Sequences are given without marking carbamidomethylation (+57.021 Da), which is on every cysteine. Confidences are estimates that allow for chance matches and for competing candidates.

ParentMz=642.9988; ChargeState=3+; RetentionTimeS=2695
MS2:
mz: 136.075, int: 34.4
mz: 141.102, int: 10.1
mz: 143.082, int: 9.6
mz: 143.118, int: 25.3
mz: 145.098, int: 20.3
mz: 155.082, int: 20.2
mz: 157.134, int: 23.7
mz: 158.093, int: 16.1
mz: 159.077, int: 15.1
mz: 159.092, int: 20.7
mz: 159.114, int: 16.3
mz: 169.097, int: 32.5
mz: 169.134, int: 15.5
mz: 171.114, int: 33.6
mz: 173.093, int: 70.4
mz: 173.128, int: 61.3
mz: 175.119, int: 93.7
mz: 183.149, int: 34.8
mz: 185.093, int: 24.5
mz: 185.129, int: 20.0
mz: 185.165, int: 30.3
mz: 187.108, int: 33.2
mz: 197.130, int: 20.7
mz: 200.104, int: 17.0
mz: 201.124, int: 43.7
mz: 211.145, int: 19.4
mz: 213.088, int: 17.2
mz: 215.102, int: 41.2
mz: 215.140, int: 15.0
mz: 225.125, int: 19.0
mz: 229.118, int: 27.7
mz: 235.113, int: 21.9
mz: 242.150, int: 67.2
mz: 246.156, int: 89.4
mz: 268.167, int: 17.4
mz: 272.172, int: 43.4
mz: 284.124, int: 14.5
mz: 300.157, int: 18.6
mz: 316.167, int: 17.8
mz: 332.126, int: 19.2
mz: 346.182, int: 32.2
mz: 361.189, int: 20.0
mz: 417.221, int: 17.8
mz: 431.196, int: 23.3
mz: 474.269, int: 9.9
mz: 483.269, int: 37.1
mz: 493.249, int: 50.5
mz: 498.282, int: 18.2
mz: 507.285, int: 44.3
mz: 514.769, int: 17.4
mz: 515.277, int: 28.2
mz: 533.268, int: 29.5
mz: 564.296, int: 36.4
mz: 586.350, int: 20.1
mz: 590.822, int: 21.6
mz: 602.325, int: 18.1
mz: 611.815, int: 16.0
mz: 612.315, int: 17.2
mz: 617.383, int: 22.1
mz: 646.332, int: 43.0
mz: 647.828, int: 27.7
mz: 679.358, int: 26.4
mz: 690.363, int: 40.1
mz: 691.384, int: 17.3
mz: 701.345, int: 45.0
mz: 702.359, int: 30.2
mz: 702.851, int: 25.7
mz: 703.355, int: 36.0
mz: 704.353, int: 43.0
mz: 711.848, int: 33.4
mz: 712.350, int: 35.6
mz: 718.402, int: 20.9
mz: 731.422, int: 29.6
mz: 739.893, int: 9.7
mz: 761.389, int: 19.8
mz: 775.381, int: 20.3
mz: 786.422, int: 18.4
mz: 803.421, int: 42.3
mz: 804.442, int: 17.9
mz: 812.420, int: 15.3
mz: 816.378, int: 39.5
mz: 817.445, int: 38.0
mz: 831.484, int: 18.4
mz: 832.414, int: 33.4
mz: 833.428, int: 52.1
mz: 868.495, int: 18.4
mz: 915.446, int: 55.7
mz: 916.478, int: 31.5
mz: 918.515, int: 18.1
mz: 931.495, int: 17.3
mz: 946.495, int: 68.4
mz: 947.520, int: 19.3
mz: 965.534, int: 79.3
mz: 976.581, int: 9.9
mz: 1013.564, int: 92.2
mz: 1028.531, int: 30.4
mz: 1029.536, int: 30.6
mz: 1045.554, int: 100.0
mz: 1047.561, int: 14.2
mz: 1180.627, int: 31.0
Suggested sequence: VDFSVAQGSAPHNFVVPR (99%)
Modified residues: none
Elemental formula: C87H131N25O25
Error: -0.1 ppm
Matched intensity: 18%
Backbone bonds with an ion: 9 of 17
Protein: Blue (type 1) copper domain-containing protein (FRAAL6560, Q0RBK1)
Species: Frankia alni
Neutral mass: 1925.975 Da
Fragment matches:
- y1-NH3, 158.093
- y1, 175.119
- a2, 187.108
- b2, 215.102
- y2, 272.172
- b4-H2O, 431.196
- y8++, 483.269
- y11++, 590.822
- y5, 617.383
- y12-NH3++, 646.332
- y13++, 690.363
- y6, 731.422
- y14++, 739.893
- y8, 965.534
- y11, 1180.627

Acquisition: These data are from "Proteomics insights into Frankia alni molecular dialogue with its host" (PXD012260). The sample originates from Frankia alni ACN14a. Sample details: strain: ACN14a. Proteins were cut into peptides with trypsin. Data were collected on Q Exactive.